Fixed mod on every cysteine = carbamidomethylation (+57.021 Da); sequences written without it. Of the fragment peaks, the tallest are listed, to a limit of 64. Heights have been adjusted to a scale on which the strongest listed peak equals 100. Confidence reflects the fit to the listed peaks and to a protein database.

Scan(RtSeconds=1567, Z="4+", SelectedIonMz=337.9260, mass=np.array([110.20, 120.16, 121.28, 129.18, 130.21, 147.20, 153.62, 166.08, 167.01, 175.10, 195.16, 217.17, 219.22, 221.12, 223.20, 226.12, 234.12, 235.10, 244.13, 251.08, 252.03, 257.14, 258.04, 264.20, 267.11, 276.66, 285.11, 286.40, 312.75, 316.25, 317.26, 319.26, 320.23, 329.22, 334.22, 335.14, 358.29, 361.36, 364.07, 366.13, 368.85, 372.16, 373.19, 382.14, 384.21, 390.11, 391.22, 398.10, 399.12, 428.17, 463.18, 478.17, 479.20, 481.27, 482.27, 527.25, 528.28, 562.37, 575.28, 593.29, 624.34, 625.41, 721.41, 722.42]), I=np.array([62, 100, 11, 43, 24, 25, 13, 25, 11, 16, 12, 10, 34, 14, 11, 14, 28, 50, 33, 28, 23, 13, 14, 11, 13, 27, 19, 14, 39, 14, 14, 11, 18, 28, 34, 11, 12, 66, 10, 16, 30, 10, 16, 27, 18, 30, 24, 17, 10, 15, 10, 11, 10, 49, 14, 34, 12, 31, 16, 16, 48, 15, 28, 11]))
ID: MIHFVPPHNEK
Est. probability: 0.98
Mods: none
Calculated mass: 1347.6758 Da
Precursor error: -0.7 ppm
Share of listed intensity explained: 37%
Backbone bonds with an ion: 5 of 10
Neutral mass: 1347.675 Da
Identified fragments: 120.16 [imm(F)] | 361.36 [y6^2] | 110.20 [imm(H)] | 624.34 [y5] | 129.18 [y1-H2O] | 312.75 [y5^2] | 527.25 [y4] | 721.41 [y6] | 382.14 [b3] | 147.20 [y1] | 373.19 [y3-NH3] | 625.41 [y5 M+1] | 528.28 [y4 M+1] | 722.42 [y6 M+1] | 217.17 [a2] | 372.16 [y3-H2O]

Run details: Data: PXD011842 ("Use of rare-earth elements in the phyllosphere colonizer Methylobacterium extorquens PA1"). The sample was prepared from Methylorubrum extorquens PA1. Experimental condition: strain: PA1; material: bacterial cells; setting: in planta (Arabidopsis thaliana phyllosphere). The protease here was trypsin. The spectra come from Orbitrap Fusion, and fragmentation was by HCD. MS2 resolution: low (0.5 m/z tolerance).